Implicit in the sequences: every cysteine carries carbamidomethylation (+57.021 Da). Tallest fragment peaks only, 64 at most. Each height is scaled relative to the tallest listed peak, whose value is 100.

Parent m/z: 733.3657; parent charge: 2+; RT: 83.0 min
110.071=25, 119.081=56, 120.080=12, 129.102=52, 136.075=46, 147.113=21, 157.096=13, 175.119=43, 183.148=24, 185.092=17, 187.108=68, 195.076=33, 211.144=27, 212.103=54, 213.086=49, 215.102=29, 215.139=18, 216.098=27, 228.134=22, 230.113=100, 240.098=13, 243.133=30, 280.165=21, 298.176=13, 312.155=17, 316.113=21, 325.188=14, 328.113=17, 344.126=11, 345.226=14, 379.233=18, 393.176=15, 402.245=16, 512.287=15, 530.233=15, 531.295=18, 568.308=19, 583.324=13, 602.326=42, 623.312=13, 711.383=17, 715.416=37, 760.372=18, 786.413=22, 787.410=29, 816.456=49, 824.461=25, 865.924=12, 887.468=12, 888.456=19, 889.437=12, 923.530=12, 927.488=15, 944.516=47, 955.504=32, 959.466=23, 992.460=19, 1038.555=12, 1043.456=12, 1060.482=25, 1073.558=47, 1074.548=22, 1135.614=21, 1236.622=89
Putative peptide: TQYEQTLAELNR
Confidence: 0.99
Modified residues: none | Molecular formula: C62H100N18O23 | Monoisotopic mass: 1464.7209 Da | Bond coverage: 8 of 11 | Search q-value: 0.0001 | From protein: Protein kinase C and casein kinase II substrate protein 3 (Pacsin3, Q99JB8) | Protein's organism: Mus musculus | Residues the ladder does not order: T1-Q2, A8-E9, L10-N11
Fragment assignments:
230.11 b2
1236.62 y10
212.10 b2-H2O
213.09 b2-NH3
816.46 y7
944.52 y8
1073.56 y9
136.08 imm(Y)
175.12 y1
602.33 y5
715.42 y6
402.25 y3
927.49 y8-NH3
393.18 b3

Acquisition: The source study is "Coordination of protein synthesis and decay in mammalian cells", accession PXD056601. The sample under study is from Mus musculus. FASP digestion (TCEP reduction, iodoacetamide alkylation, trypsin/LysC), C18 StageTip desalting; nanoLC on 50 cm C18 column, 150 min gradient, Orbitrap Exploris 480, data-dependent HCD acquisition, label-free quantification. The proteins underwent trypsin digestion. Instrument and fragmentation method: Orbitrap Exploris 480, HCD.